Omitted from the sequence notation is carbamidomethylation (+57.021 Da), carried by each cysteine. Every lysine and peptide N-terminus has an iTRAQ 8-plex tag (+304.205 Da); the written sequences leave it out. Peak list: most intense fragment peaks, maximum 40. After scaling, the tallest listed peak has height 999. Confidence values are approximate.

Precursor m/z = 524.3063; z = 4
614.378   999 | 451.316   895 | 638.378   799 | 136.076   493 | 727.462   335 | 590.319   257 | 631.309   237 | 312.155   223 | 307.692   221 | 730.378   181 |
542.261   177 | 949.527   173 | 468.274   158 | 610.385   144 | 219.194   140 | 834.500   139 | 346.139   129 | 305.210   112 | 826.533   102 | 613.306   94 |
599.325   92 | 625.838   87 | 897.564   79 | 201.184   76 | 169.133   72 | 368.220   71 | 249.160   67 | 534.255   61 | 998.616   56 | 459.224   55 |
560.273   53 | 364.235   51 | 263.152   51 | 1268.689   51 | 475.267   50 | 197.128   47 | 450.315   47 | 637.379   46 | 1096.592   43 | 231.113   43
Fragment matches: y1 (451.316) | y2 (614.378) | y2++ (307.692) | y3 (727.462) | y3++ (364.235) | y4 (826.533) | y5 (897.564) | y6 (998.616) | b1 (468.274) | b3 (638.378) | b5 (834.500) | b6 (949.527) | b7 (1096.592) | a3 (610.385) | int. PV-CO (169.133) | int. PV (197.128) | int. PVD (312.155) | int. PVDF (459.224) | int. PVDFT (560.273) | int. PVDFTA (631.309) | imm(Y) (136.076) | whole tag (305.210)
Shortlist: {"YGLPVDFTAVLYK": 0.99}
Modified residues: only the fixed ones
Calculated mass: 2093.2022 Da
Intensity explained: 76%
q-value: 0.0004
Organism: Phaeodactylum tricornutum
Order not shown by the fragments: G2-L3, P4-V5

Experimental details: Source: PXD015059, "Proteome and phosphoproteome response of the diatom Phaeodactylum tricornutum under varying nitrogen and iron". The sample was obtained from Phaeodactylum tricornutum. Sample details: material: cells. Proteins were digested with trypsin. For these measurements the instrument was LTQ Orbitrap Velos.